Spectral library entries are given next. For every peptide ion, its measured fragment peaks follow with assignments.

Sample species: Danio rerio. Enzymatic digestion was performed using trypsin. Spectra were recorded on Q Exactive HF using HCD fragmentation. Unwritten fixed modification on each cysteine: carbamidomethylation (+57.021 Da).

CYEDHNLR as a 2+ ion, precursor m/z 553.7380
'110.072' '14' [imm(H)]
'116.016' '3'
'129.103' '15'
'130.086' '4'
'133.044' '31' [a(1)]
'136.076' '13' [imm(Y)]
'143.118' '7'
'147.113' '9'
'158.092' '3' [y(1)-NH3]
'161.038' '3'
'167.092' '4'
'171.112' '4'
'171.150' '9'
'175.119' '25' [y(1)]
'178.061' '4'
'195.089' '13'
'199.144' '3'
'201.123' '3'
'205.097' '10'
'212.845' '9'
'233.092' '9'
'251.085' '6'
'253.128' '3'
'260.197' '12'
'265.118' '3' [internal YE-CO]
'270.154' '6' [y(4)(2+)]
'278.094' '4'
'279.080' '18'
'288.203' '9' [y(2)]
'293.112' '8' [internal YE]
'296.107' '100' [a(2)]
'306.120' '4'
'324.099' '14' [b(2)]
'327.667' '6' [y(5)(2+)]
'372.226' '8'
'383.185' '10' [y(6)-H2O(2+)]
'386.213' '4'
'392.188' '4' [y(6)(2+)]
'402.247' '18' [y(3)]
'424.752' '5'
'453.143' '11' [b(3)]
'473.724' '16' [y(7)(2+)]
'500.744' '3'
'522.283' '3' [y(4)-NH3]
'535.251' '4'
'535.726' '3'
'536.205' '9'
'536.714' '6'
'539.306' '55' [y(4)]
'544.257' '10'
'544.736' '28' [parent-H2O(2+)]
'545.227' '51' [parent-NH3(2+)]
'568.166' '5' [b(4)]
'611.290' '8'
'654.335' '40' [y(5)]
'659.311' '7'
'765.365' '12' [y(6)-H2O]
'783.377' '81' [y(6)]
'819.264' '4' [b(6)]
'909.415' '11'
'912.522' '8'
'913.510' '3'
'935.415' '4'
'946.441' '21' [y(7)]
How sure: almost certain, 99%

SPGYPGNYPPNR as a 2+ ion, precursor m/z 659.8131
'110.072' '3'
'120.081' '5'
'123.220' '2'
'129.103' '16'
'130.086' '5'
'136.076' '32' [imm(Y)]
'145.060' '3'
'147.113' '6'
'155.081' '4' [internal PG]
'157.097' '11' [a(2)]
'169.133' '3'
'175.120' '6' [y(1)]
'185.092' '9' [b(2)]
'185.166' '3'
'193.097' '5'
'197.129' '3'
'198.312' '3'
'201.123' '4'
'204.134' '3'
'212.935' '24'
'217.119' '8'
'224.104' '4' [b(3)-H2O]
'242.115' '26' [b(3)]
'242.140' '5'
'244.133' '3'
'244.165' '6'
'269.127' '4' [internal PGN]
'301.424' '4'
'301.455' '4'
'309.607' '3'
'312.155' '4'
'318.143' '3' [internal PGY]
'345.189' '3'
'377.182' '38' [a(4)]
'387.172' '6' [b(4)-H2O]
'400.219' '3'
'403.645' '4'
'404.194' '3'
'405.177' '8' [b(4)]
'449.214' '4' [y(8)-NH3(2+)]
'457.728' '12' [y(8)(2+)]
'465.214' '4'
'466.238' '4' [y(4)-NH3]
'483.266' '15' [y(4)]
'499.266' '5'
'526.288' '4'
'585.339' '6'
'586.342' '10'
'646.336' '4' [y(5)]
'688.352' '4'
'702.370' '3'
'776.443' '6'
'789.393' '5'
'817.388' '6' [y(7)]
'818.378' '4'
'897.420' '4' [y(8)-NH3]
'914.450' '100' [y(8)]
'988.532' '3'
'1102.569' '4'
'1134.526' '9' [y(10)]
'1175.531' '3'
How sure: almost certain, 99%

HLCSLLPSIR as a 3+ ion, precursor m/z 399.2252
'110.072' '9' [imm(H)]
'114.685' '3'
'120.082' '5'
'129.103' '4'
'170.970' '4'
'175.119' '17' [y(1)]
'187.976' '4'
'188.979' '4'
'203.614' '6'
'223.155' '6' [a(2)]
'236.648' '21' [y(4)(2+)]
'237.006' '6'
'246.157' '5'
'251.151' '16' [b(2)]
'267.027' '5'
'288.207' '4' [y(2)]
'301.443' '13'
'350.209' '4'
'353.068' '6'
'359.243' '6'
'371.083' '5'
'375.236' '16' [y(3)]
'376.422' '4'
'393.168' '4' [b(3)-H2O]
'411.183' '5' [b(3)]
'438.244' '4'
'454.278' '6' [y(4)-H2O]
'455.263' '6' [y(4)-NH3]
'457.686' '4'
'472.289' '100' [y(4)]
'480.202' '16' [b(4)-H2O]
'498.213' '24' [b(4)]
'513.280' '10'
'565.294' '4'
'572.359' '6'
'583.307' '15' [a(5)]
'585.373' '7' [y(5)]
'593.287' '20' [b(5)-H2O]
'611.302' '21' [b(5)]
'626.367' '4'
'682.732' '5'
'699.416' '6'
'830.184' '3'
How sure: almost certain, 99%

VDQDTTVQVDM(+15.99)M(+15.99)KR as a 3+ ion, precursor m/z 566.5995
'110.072' '9'
'129.103' '49'
'130.087' '11'
'133.061' '10'
'141.566' '7'
'143.118' '12'
'147.113' '16'
'155.082' '23'
'158.094' '9' [y(1)-NH3]
'159.092' '9'
'159.113' '24'
'169.097' '16'
'175.120' '72' [y(1)]
'187.108' '30' [a(2)]
'197.129' '24'
'210.026' '73'
'212.021' '10'
'215.103' '26' [b(2)]
'244.093' '16'
'251.103' '13'
'271.177' '29'
'279.098' '30'
'300.119' '10'
'301.187' '10'
'301.429' '7'
'438.224' '8' [y(7)-CH4SO(2+)]
'451.268' '100'
'461.712' '10' [y(7)-NH3(2+)]
'470.222' '10' [y(7)(2+)]
'514.285' '27'
'515.271' '15'
'519.760' '9' [y(8)(2+)]
'543.202' '8'
'548.269' '8'
'549.270' '31'
'554.330' '15'
'554.830' '17'
'570.285' '8' [y(9)(2+)]
'586.833' '18'
'620.803' '14' [y(10)(2+)]
'646.324' '13' [y(11)-CH4SO(2+)]
'648.317' '8' [y(5)-CH4SO]
'660.327' '8'
'678.324' '18' [y(11)(2+)]
'701.842' '13'
'710.352' '12' [y(12)-CH4SO(2+)]
'712.307' '19' [y(5)]
'729.358' '7'
'733.340' '8' [y(12)-H2O(2+)]
'733.831' '19' [y(12)-NH3(2+)]
'742.341' '10' [y(12)(2+)]
'747.383' '17' [y(6)-CH4SO]
'758.438' '10'
'767.864' '14' [y(13)-CH4SO(2+)]
'791.354' '12' [y(13)-NH3(2+)]
'799.866' '18' [y(13)(2+)]
'811.384' '18' [y(6)]
'830.436' '10'
'833.418' '19'
'873.479' '20'
'875.450' '18'
'892.405' '9'
'939.443' '27' [y(7)]
'1038.506' '7' [y(8)]
How sure: almost certain, 99%

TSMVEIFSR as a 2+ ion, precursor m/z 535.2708
'110.072' '17'
'116.071' '8'
'120.081' '21' [imm(F)]
'129.102' '19'
'130.066' '6'
'130.087' '7'
'136.076' '19'
'143.082' '12'
'143.119' '5'
'146.060' '9'
'147.077' '7'
'147.113' '12'
'159.092' '7'
'159.112' '5'
'161.092' '34' [a(2)]
'171.077' '8' [b(2)-H2O]
'171.113' '5'
'175.087' '5'
'175.119' '32' [y(1)]
'185.130' '5'
'185.165' '7'
'187.107' '7'
'189.088' '37' [b(2)]
'195.077' '19'
'199.181' '17'
'200.140' '5'
'203.122' '20' [internal MV-CO]
'215.139' '5' [internal EI-CO]
'216.098' '7'
'219.080' '10' [internal SM]
'227.175' '6'
'231.116' '8' [internal MV]
'243.133' '5' [internal EI]
'260.198' '5'
'262.152' '9' [y(2)]
'288.201' '5'
'294.181' '9'
'301.420' '5'
'301.454' '8'
'302.118' '37' [b(3)-H2O]
'320.128' '15' [b(3)]
'338.149' '6'
'409.221' '20' [y(3)]
'441.246' '5'
'465.749' '31'
'522.304' '37' [y(4)]
'572.798' '10'
'633.337' '6' [y(5)-H2O]
'645.410' '13'
'646.328' '33'
'651.348' '100' [y(5)]
'701.354' '5'
'701.841' '9'
'710.364' '8'
'738.381' '7'
'744.868' '9'
'750.282' '7'
'750.417' '81' [y(6)]
'753.877' '30'
'811.498' '5'
'843.473' '6'
'881.276' '6'
'881.457' '67' [y(7)]
'968.486' '16' [y(8)]
How sure: almost certain, 99%